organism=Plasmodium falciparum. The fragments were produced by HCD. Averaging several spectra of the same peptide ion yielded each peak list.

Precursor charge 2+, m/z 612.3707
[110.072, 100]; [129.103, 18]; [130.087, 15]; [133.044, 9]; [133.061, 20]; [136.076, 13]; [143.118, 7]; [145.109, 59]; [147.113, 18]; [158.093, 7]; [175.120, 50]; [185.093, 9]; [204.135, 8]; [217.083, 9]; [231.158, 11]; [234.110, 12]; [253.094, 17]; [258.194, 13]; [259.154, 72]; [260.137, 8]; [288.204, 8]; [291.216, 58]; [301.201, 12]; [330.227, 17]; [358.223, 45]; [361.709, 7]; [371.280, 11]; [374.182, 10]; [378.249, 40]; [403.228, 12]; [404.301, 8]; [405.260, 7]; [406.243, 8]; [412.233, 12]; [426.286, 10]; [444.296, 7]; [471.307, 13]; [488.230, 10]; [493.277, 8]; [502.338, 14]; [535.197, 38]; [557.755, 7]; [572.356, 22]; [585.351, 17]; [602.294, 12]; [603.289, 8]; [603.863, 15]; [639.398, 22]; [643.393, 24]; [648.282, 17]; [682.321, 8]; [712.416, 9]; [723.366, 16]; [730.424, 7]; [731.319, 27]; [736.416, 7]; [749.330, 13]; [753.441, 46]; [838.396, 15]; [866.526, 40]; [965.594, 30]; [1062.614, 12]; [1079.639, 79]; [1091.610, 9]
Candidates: {"(itraq4)-NVINHTLLR": "almost certain"}
PTMs: an iTRAQ 4-plex tag on the N-terminus
Monoisotopic mass: 1222.7268 Da
Share of listed intensity explained: 47%
Bond coverage: 8 of 8
Peak annotations:
immonium H: 110.072
whole tag: 145.109
y1-NH3: 158.093
y1: 175.120
a1: 231.158
b1: 259.154
y2: 288.204
a2: 330.227
b2: 358.223
b5 2+: 361.709
b6-H2O 2+: 403.228
b6 2+: 412.233
b3: 471.307
y4: 502.338
b4: 585.351
prec-NH3 2+: 603.863
y5: 639.398
y6-NH3: 736.416
y6: 753.441
y7: 866.526
y8: 965.594